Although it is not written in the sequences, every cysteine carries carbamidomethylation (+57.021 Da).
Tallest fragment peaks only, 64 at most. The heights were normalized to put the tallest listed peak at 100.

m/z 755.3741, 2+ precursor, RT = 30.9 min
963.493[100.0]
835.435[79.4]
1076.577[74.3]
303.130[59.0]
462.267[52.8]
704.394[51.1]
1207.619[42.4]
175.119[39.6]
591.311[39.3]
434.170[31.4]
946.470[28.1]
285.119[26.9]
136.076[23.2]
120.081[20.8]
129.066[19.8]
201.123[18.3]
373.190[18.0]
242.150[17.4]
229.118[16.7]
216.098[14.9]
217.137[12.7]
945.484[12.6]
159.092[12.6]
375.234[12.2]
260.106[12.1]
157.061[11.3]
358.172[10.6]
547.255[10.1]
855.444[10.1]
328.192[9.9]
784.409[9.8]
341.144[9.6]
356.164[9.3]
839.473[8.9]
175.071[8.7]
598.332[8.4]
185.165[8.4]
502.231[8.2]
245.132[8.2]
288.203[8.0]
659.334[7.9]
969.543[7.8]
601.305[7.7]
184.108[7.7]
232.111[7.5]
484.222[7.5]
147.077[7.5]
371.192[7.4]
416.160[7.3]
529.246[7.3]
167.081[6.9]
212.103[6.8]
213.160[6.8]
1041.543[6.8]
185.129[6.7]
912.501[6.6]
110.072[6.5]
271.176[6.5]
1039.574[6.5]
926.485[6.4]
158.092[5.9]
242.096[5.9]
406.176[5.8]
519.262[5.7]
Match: SSQMLQMLESSLR
Est. probability: 99%
Molecular formula: C61H108N18O22S2; Monoisotopic mass: 1508.7327 Da; Precursor error: +0.6 ppm; Backbone bonds with an ion: 11 of 12; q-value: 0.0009
Peak labels:
| m/z | ion |
|---|---|
| 147.077 | a(2) |
| 157.061 | b(2)-H2O |
| 158.092 | y(1)-NH3 |
| 175.071 | b(2) |
| 175.119 | y(1) |
| 201.123 | int(SL) |
| 216.098 | int(SQ) |
| 217.137 | int(ML-CO) |
| 232.111 | int(QM-CO) |
| 242.150 | int(LQ) |
| 245.132 | int(ML) |
| 260.106 | int(QM) |
| 271.176 | y(2)-NH3 |
| 285.119 | b(3)-H2O |
| 288.203 | y(2) |
| 303.130 | b(3) |
| 373.190 | int(QML) |
| 375.234 | y(3) |
| 406.176 | a(4) |
| 416.160 | b(4)-H2O |
| 434.170 | b(4) |
| 462.267 | y(4) |
| 502.231 | int(QMLE) |
| 519.262 | a(5) |
| 529.246 | b(5)-H2O |
| 547.255 | b(5) |
| 591.311 | y(5) |
| 659.334 | y(11)-H2O++ |
| 704.394 | y(6) |
| 835.435 | y(7) |
| 945.484 | y(8)-H2O |
| 946.470 | y(8)-NH3 |
| 963.493 | y(8) |
| 1076.577 | y(9) |
| 1207.619 | y(10) |

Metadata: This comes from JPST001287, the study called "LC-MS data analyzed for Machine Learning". Taxonomy: Mus musculus. Sample details: strain: C57BL/6; material: liver; health: healthy adult male; extract: tryptic and Lys-C peptides; mix: light and heavy dimethyl-labelled liver digest 1:1. The protease used was trypsin. Tandem mass spectra were obtained on Q Exactive.